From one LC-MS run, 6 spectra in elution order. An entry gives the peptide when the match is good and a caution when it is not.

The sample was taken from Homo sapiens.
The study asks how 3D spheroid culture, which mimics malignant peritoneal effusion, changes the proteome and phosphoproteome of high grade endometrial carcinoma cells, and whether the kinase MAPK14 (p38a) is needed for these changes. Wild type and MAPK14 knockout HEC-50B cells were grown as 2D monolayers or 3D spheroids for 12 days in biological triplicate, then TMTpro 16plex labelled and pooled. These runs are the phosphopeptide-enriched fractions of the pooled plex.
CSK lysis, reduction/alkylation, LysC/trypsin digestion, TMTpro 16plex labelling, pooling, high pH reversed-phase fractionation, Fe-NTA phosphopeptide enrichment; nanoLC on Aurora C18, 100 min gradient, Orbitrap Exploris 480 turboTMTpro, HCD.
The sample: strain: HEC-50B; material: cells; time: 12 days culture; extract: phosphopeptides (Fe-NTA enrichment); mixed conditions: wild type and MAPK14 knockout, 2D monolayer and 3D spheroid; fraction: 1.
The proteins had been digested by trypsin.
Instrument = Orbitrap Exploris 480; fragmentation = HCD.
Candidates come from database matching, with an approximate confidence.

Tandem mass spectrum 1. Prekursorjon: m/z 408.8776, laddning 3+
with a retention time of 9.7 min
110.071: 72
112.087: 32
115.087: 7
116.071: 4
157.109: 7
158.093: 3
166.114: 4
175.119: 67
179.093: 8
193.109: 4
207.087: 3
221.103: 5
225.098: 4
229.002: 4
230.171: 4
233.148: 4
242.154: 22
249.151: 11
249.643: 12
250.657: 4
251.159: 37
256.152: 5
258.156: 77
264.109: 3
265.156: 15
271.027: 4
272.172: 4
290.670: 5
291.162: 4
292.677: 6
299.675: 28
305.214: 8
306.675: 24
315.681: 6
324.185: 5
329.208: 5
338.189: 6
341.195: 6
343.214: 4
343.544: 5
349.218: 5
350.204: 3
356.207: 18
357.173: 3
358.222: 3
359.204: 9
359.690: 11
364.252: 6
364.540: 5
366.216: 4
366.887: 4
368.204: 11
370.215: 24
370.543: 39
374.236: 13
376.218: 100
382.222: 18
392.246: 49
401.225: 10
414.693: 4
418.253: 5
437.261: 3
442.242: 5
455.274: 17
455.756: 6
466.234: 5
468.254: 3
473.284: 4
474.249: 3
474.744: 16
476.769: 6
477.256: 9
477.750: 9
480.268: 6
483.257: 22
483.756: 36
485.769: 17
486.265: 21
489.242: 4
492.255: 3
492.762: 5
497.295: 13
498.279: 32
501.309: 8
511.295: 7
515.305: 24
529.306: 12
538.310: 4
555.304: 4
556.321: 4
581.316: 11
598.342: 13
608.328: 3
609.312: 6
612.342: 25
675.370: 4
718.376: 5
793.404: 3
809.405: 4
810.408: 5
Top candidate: [TMTpro]-SHT[Phospho]PSRR
Probability correct: 0.99
Also possible: n/a
PTMs: a TMTpro tag on the N-terminus and phosphorylation on T3 | Theoretical neutral mass: 1223.6097 Da
Fragment annotation:
p-H3PO4^3	376.218
y4^2	258.156
imm. H	110.071
y1	175.119
b1	392.246
y4-NH3	498.279
imm. R-NH3	112.087
y5-H3PO4^2	299.675
b3-H3PO4	612.342
b3-H3PO4^2	306.675
y4	515.305
b2^2	265.156
y4-H2O	497.295
y5-H3PO4	598.342
y4-NH3^2	249.643
b2	529.306
y6-H3PO4^2	368.204
y4-H2O^2	249.151
y3-NH3	401.225
a2	501.309
whole tag	305.214
b2-H2O	511.295
y1-H2O	157.109
a1	364.252
internal-PSR	341.195
b6-H3PO4^2	476.769
b2-H2O^2	256.152
y3	418.253
y2^2	166.114
y1-NH3	158.093

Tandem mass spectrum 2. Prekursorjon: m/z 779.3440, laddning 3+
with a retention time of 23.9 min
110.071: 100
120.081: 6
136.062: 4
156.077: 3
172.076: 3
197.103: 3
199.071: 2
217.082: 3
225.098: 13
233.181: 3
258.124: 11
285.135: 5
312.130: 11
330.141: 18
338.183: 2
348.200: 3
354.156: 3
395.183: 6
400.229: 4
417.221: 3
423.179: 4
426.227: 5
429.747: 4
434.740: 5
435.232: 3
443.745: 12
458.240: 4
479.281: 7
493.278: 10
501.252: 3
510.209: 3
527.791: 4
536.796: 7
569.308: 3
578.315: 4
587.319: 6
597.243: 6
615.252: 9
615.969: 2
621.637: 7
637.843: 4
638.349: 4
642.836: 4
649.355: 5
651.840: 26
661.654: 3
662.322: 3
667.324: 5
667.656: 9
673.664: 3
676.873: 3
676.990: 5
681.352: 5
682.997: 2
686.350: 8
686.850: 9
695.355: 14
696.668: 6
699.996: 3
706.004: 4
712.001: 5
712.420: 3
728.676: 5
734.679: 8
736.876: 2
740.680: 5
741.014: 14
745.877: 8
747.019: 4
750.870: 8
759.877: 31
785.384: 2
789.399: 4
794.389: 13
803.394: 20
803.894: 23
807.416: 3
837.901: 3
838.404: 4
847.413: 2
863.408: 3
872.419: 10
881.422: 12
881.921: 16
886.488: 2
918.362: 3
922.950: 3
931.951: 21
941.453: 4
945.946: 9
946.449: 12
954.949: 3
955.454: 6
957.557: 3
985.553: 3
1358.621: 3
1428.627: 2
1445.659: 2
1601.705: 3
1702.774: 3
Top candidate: [TMTpro]-RGGHSSVSTESESS[Phospho]SFHSS
Probability correct: 0.40
Also possible: [TMTpro]-RGGHSSVSTESES[Phospho]SSFHSS 0.30; [TMTpro]-RGGHSSVSTES[Phospho]ESSSFHSS 0.15; [TMTpro]-RGGHSSVSTESESSS[Phospho]FHSS 0.10
Protein's organism: Homo sapiens
Fragment annotation, assuming the first:
imm. H	110.071
b12^2	759.877
b10^2	651.840
b13^2 iso1	803.894
b13^2	803.394
y3	330.141
b15-H3PO4^2 iso1	881.921
b11^2	695.355
b13-H2O^2	794.389
internal-HS	225.098
b15-H3PO4^2	881.422
b6^2	443.745
y3-H2O	312.130
b7^2	493.278
b11-NH3^2	686.850
b12-H2O^2	750.870
b11-H2O^2	686.350
b8^2	536.796
imm. F	120.081
b9^2	587.319
b16-H3PO4^2 iso1	955.454
internal-FH	285.135
b6-H2O^2	434.740
b8-H2O^2	527.791
b5^2	400.229
b9-H2O^2	578.315
b14-H3PO4^2 iso1	838.404
b10-H2O^2	642.836
internal-ES	217.082
b14-H3PO4^2	837.901
b16-H3PO4^2	954.949
b4	712.420
b6-NH3^2	435.232
b4-NH3^2	348.200
a7	957.557
internal-HS-CO	197.103
b7	985.553
b6	886.488
internal-ES-H2O	199.071

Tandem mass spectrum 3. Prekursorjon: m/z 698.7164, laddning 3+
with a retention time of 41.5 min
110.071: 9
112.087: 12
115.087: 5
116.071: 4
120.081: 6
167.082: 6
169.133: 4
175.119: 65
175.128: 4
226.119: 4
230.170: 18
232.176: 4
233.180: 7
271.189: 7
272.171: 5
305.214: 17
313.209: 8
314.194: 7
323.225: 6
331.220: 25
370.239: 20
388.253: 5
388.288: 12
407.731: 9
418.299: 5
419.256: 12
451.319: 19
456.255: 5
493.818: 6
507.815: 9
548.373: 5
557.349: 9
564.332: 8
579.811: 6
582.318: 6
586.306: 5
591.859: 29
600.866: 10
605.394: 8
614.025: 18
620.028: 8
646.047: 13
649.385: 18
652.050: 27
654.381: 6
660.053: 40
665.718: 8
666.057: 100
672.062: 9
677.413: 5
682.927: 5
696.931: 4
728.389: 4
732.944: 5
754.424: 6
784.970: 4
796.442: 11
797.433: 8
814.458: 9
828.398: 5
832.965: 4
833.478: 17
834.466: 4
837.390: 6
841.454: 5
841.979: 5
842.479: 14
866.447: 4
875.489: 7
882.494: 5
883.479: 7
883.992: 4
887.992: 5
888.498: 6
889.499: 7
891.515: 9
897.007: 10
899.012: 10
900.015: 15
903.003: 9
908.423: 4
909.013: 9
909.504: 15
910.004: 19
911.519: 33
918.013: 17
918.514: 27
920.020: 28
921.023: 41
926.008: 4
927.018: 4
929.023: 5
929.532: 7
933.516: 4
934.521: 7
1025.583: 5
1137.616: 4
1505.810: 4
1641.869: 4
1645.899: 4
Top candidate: [TMTpro]-NYK[TMTpro]VS[Phospho]PLASDRR
Probability correct: 0.98
Also possible: n/a
PTMs: a TMTpro tag on the N-terminus, a TMTpro tag on K3 and phosphorylation on S5 | Theoretical neutral mass: 2093.1280 Da | Protein's organism: Homo sapiens
Fragment annotation:
p-H3PO4^3	666.057
y1	175.119
b11-H3PO4^2	911.519
b5-H3PO4^2	591.859
y2	331.220
b10-H3PO4^2	833.478
whole tag	305.214
b1	419.256
imm. R-NH3	112.087
y7-H2O	796.442
b3^2	507.815
y7^2	407.731
y7	814.458
b4^2	557.349
y7-NH3	797.433
y2-H2O	313.209
y2-NH3	314.194
y8-H3PO4	883.479
b2	582.318
y5-H2O	586.306
b7-H3PO4^2	696.931

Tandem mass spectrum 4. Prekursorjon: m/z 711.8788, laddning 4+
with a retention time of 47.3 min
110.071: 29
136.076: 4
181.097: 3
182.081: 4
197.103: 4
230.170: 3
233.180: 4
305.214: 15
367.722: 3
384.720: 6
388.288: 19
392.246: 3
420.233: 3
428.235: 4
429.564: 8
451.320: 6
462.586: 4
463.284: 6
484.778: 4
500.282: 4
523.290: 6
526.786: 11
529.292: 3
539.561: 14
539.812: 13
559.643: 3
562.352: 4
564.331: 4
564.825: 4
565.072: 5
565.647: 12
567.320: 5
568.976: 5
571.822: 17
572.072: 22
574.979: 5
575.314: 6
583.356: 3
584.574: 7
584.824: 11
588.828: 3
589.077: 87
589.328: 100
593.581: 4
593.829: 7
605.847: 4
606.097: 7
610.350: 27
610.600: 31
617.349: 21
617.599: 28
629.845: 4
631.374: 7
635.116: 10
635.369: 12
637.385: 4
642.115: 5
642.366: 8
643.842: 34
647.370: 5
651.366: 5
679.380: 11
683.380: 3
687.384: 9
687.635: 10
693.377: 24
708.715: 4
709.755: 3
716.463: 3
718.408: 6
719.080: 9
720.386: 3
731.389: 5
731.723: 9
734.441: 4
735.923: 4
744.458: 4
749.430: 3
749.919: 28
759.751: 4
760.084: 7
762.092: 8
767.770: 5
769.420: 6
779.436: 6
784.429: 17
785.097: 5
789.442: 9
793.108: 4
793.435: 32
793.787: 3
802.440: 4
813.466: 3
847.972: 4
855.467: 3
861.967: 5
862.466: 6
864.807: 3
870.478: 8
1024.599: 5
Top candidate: [TMTpro]-SATSSASRPHVLSHK[TMTpro]ES[Phospho]LVY
Probability correct: 0.85
Also possible: [TMTpro]-SATSSASRPHVLSHK[TMTpro]ESLVY[Phospho] 0.10
PTMs: a TMTpro tag on the N-terminus, a TMTpro tag on K15 and phosphorylation on S17 | Theoretical neutral mass: 2843.4828 Da | Protein's organism: Homo sapiens
Fragment annotation, assuming the first:
b10^2	643.842
b13^2	793.435
imm. H	110.071
b12^2	749.919
b11^2	693.377
b13-H2O^2	784.429
whole tag	305.214
b8^2	526.786
p-H3PO4^4 iso1	687.635
b15^3	719.080
p-H3PO4^4	687.384
b10^3	429.564
b16^3	762.092
b14^2 iso1	862.466
b2	463.284
b9^2	575.314
b14^2	861.967
b4	651.366
y6-H3PO4	1024.599
b14^3	574.979
imm. Y	136.076
y1	182.081
b11^3	462.586
b12^3	500.282
b3	564.331
b5-H2O	720.386
b1	392.246
b13^3	529.292

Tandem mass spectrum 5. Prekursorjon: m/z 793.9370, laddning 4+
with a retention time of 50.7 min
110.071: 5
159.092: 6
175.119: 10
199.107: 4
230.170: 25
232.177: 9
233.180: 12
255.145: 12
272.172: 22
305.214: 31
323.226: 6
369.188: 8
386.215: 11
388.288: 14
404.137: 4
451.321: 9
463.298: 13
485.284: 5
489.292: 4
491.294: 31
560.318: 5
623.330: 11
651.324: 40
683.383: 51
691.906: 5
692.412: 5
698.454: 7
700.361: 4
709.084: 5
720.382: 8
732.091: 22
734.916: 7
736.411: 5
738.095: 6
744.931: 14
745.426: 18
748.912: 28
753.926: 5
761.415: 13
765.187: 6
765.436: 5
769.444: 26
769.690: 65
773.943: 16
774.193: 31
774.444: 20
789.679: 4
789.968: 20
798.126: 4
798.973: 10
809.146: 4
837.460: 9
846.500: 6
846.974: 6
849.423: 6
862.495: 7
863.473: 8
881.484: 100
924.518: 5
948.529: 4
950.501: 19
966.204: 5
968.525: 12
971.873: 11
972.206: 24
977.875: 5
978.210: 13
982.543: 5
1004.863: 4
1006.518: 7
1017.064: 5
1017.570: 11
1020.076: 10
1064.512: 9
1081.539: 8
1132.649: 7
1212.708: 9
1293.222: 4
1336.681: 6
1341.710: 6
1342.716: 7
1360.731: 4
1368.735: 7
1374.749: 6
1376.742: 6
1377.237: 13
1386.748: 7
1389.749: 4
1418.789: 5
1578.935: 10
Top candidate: [TMTpro]-WC[Carbamidomethyl]PTTNK[TMTpro]PVK[TMTpro]S[Phospho]PTPTVNPR
Probability correct: 0.98
Also possible: n/a
PTMs: a TMTpro tag on the N-terminus, carbamidomethylation on C2, a TMTpro tag on K7, a TMTpro tag on K10 and phosphorylation on S11 | Theoretical neutral mass: 3171.7086 Da | Protein's organism: Homo sapiens
Fragment annotation:
y8	881.484
p-H3PO4^4 iso1	769.690
y6	683.383
b2	651.324
b1	491.294
whole tag	305.214
b7^2	748.912
p-H3PO4^4	769.444
y2	272.172
y12-H3PO4^2	789.968
y9-H3PO4	950.501
a1	463.298
y2-NH3	255.145
y3	386.215
a2	623.330
y12-H3PO4	1578.935
y1	175.119
y17-H3PO4^2	1212.708
b6	1064.512
a3	720.382
y3-NH3	369.188
y8-H2O	863.473
b4	849.423
internal-PTTNK[TMTpro]	846.500
y18^2	1341.710
b9^2	846.974
imm. W	159.092
b10^3	709.084
y4	485.284
y10-H3PO4^2 iso1	692.412
y10-H3PO4^2	691.906
p-NH3^4	789.679
internal-PT	199.107

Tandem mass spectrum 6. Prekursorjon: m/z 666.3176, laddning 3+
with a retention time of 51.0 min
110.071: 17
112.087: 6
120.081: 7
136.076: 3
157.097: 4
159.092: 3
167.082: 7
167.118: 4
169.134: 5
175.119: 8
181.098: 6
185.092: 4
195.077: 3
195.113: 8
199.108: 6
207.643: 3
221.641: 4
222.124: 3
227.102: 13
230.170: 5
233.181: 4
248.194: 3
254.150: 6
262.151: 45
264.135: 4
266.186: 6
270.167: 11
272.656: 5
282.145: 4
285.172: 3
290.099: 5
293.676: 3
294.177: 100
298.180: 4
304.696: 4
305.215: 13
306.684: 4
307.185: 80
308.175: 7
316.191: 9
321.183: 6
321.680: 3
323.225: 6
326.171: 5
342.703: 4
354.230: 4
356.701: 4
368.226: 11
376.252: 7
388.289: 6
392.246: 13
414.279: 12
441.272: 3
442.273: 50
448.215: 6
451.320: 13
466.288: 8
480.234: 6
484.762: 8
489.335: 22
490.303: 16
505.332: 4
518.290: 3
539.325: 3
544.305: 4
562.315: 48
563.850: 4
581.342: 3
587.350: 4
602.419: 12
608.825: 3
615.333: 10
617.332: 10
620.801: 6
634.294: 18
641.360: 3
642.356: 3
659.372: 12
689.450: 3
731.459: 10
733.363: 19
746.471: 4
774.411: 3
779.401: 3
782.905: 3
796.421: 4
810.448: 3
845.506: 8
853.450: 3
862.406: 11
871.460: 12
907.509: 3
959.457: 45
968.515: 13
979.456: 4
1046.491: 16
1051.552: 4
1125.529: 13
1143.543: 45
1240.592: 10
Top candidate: [TMTpro]-STS[Phospho]PPPSPEVWADSR
Probability correct: 0.90
Also possible: [TMTpro]-ST[Phospho]SPPPSPEVWADSR 0.10
PTMs: a TMTpro tag on the N-terminus and phosphorylation on S3 | Theoretical neutral mass: 1995.9264 Da | Protein's organism: Homo sapiens
Fragment annotation, assuming the first:
b3-H3PO4	562.315
y2	262.151
y10	1143.543
y8	959.457
y6	733.363
y5	634.294
y9	1046.491
b1	392.246
whole tag	305.215
y10-H2O	1125.529
b4-H3PO4	659.372
y7	862.406
y11	1240.592
y1	175.119
y4	448.215
y8^2	480.234
y11^2	620.801
imm. R-NH3	112.087
internal-PEV	326.171
internal-PPS-H2O	264.135
internal-PPS	282.145
imm. W	159.092